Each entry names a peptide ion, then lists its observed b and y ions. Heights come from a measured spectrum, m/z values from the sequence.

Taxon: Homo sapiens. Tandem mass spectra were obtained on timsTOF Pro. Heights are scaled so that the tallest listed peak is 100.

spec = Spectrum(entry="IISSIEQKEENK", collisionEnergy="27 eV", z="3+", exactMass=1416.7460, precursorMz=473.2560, mz=[227.175,452.722,509.264,519.241,552.780,596.296,643.366,647.336,652.838,775.394,904.437,1017.521,1104.553,1191.585], intensity=[27,35,34,36,51,100,8,28,40,36,46,45,11,16], ion=["b2","y7^2","y8^2","y4","y9^2","y10^2","b6","y5","y11^2","y6","y7","y8","y9","y10"])

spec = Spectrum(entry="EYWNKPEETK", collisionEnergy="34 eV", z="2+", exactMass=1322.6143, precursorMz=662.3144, mz=[248.160,293.113,377.203,479.193,593.235,603.298,731.393,818.383,845.436,947.426,1031.516,1076.468,1177.516], intensity=[37,73,55,100,40,96,51,47,15,43,66,21,28], ion=["y2","b2","y3","b3","b4","y5","y6","b6","y7","b7","y8","b8","b9"])

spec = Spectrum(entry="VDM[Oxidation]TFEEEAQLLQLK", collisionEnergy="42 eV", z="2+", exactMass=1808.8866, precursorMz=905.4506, mz=[362.138,388.255,463.186,501.340,610.254,614.424,739.297,742.482,813.519,942.562,997.382,1071.604,1200.647,1347.715,1595.799], intensity=[100,69,40,48,26,21,35,38,30,36,45,59,43,40,45], ion=["b3","y3","b4","y4","b5","y5","b6","y6","y7","y8","b8","y9","y10","y11","y13"])

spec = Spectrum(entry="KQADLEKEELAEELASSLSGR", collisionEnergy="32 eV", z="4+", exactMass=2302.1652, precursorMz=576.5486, mz=[319.172,328.198,432.257,519.289,556.309,592.812,606.321,628.330,677.358,685.352,692.851,757.373,790.442,813.446,813.915,919.484,942.489,1071.532,1184.616], intensity=[33,42,74,14,20,100,73,36,48,41,59,20,21,24,25,8,12,13,37], ion=["y3","b3","y4","y5","b5","b10^2","y6","b11^2","y7","b6","b12^2","b13^2","y8","b7","b14^2","y9","b8","b9","b10"])

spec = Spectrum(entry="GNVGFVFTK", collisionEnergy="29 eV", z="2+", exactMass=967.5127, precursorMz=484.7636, mz=[248.160,395.229,494.297,641.366,698.387,797.456], intensity=[27,50,24,32,100,43], ion=["y2","y3","y4","y5","y6","y7"])

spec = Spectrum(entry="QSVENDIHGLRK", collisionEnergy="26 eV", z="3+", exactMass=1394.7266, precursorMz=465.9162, mz=[216.098,303.214,305.693,315.166,362.235,416.298,419.748,444.209,473.319,476.770,541.291,547.267,590.825,610.378,625.318,634.341,673.279,723.462,838.489,952.532,1081.575,1093.527], intensity=[25,13,34,18,21,17,17,35,89,48,73,12,43,100,27,17,15,40,6,4,19,17], ion=["b2","y2","y5^2","b3","y6^2","y3","y7^2","b4","y4","y8^2","y9^2","b10^2","y10^2","y5","b11^2","y11^2","b6","y6","y7","y8","y9","b10"])

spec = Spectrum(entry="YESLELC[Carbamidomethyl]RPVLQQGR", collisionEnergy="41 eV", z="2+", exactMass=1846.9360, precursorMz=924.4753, mz=[622.272,735.356,797.463,895.387,1113.595], intensity=[58,70,100,49,68], ion=["b5","b6","y7","b7","y9"])

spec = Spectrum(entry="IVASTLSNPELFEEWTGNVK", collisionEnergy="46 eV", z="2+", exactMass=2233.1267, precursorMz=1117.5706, mz=[213.160,246.181,284.197,360.224,371.229,417.246,472.277,518.293,585.361,672.393,704.373,786.436,833.415,883.488,962.458,1012.531,1109.526,1125.615,1222.610,1272.683,1351.653,1401.726,1448.706,1530.769,1562.749,1649.781], intensity=[18,11,17,26,29,44,23,20,100,50,30,88,68,12,44,24,61,21,18,11,23,6,67,9,10,7], ion=["b2","y2","b3","y3","b4","y4","b5","y5","b6","b7","y6","b8","y7","b9","y8","b10","y9","b11","y10","b12","y11","b13","y12","b14","y13","y14"])

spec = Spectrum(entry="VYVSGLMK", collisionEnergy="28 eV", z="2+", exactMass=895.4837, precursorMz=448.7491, mz=[263.139,278.153,391.237,448.259,506.261,535.291,634.359,797.423], intensity=[23,66,16,21,17,42,100,26], ion=["b2","y2","y3","y4","b5","y5","y6","y7"])

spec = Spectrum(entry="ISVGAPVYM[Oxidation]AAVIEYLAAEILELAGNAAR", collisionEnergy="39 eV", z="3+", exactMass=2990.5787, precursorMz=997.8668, mz=[317.193,431.236,488.258,559.295,672.379,801.421,914.505,994.047,1027.589,1156.632,1227.669,1282.675], intensity=[68,63,49,69,100,21,71,43,33,35,34,35], ion=["y3","y4","y5","y6","y7","y8","y9","y19^2","y10","y11","y12","y24^2"])

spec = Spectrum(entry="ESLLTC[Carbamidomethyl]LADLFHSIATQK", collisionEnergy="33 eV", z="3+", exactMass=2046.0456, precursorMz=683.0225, mz=[376.219,447.256,647.372,672.370,704.328,752.385,802.909,859.451,931.500,959.509,1044.584,1230.648], intensity=[76,58,43,54,31,100,36,76,61,61,50,40], ion=["y3","y4","y6","y12^2","b6","y13^2","y14^2","y15^2","y8","y17^2","y9","y11"])

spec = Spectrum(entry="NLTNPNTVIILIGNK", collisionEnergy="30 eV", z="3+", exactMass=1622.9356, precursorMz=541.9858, mz=[228.134,318.177,431.261,443.225,540.278,544.345,657.429,755.368,770.513,854.437,869.582,967.521], intensity=[65,100,43,50,43,66,59,30,51,25,51,33], ion=["b2","y3","y4","b4","b5","y5","y6","b7","y7","b8","y8","b9"])

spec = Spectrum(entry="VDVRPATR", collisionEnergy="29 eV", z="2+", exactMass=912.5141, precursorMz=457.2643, mz=[215.103,276.167,347.204,444.257,470.272,567.325,600.358,638.362,739.410], intensity=[33,23,23,100,13,25,19,35,18], ion=["b2","y2","y3","y4","b4","b5","y5","b6","b7"])

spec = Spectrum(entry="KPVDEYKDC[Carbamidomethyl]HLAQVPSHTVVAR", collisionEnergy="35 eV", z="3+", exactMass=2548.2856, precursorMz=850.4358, mz=[433.746,444.293,569.293,582.828,682.399,693.330,707.899,728.848,769.432,787.915,792.877,842.412,845.428,866.484,934.454,965.553,975.478,991.007,1055.529,1093.611,1162.576,1164.648], intensity=[6,75,52,82,47,100,71,7,7,47,53,66,48,40,37,22,47,61,69,81,94,42], ion=["y8^2","y4","b5","y11^2","y6","b11^2","y13^2","b12^2","y7","y14^2","b13^2","b14^2","y15^2","y8","b16^2","y9","b8","y17^2","y18^2","y10","y20^2","y11"])